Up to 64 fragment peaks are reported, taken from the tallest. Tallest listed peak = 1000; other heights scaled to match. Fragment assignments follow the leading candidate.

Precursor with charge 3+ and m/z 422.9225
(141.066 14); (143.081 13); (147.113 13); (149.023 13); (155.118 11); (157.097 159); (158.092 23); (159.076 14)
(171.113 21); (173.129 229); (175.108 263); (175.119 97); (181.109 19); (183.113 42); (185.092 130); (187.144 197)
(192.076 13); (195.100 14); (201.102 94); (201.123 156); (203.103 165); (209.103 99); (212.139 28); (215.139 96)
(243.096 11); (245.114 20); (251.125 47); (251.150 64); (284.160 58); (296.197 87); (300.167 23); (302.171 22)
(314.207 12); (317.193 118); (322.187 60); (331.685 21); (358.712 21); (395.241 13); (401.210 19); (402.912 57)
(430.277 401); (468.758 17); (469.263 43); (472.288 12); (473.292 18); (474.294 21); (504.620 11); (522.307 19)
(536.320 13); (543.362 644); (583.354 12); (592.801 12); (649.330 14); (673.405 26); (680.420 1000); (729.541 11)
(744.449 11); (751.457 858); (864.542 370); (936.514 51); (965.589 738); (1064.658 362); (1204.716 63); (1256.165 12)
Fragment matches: y1 at 175.119 | y3 at 317.193 | y4 at 430.277 | y5 at 543.362 | y6 at 680.420 | y7 at 751.457 | y8 at 864.542 | y9 at 965.589 | y10 at 1064.658 | y11++ at 583.354 | b2 at 203.103 | b3 at 302.171 | y1-NH3 at 158.092 | y3-NH3 at 300.167 | y9-H2O++ at 474.294 | b2-H2O at 185.092 | b3-H2O at 284.160 | a2 at 175.108 | int(AA) at 143.081 | int(TV-CO) at 173.129 | int(AH-CO) at 181.109 | int(TV-H2O) at 183.113 | int(TL-CO) at 187.144 | int(TV) at 201.123 | int(AH) at 209.103 | int(TL) at 215.139 | int(HL) at 251.150 | int(VTL-H2O) at 296.197 | int(VTL) at 314.207 | int(LAH) at 322.187
Best hit: TTVTLAHLLAAR (99%)
Chemical formula: C56H99N17O16
Monoisotopic mass: 1265.7456 Da
Share of listed intensity explained: 87%
Cleavages seen: 10 of 11
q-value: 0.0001
Protein: Protein FAM98B (Fam98b, Q80VD1)
Location: 264-275
Species: Mus musculus
Precursor neutral mass: 1265.746 Da
Stretches of unproven order: none

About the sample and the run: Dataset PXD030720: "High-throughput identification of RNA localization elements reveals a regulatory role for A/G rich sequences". Organism(s): Mus musculus. Experimental condition: material: RNA pull-down eluate from differentiated neuronal cell lysate; extract: desthiobiotinylated RNA affinity purification. The enzyme used for digestion was trypsin. The instrument in this experiment was Q Exactive HF. Processing: isotope clusters collapsed and converted to charge 1; other peaks left as measured.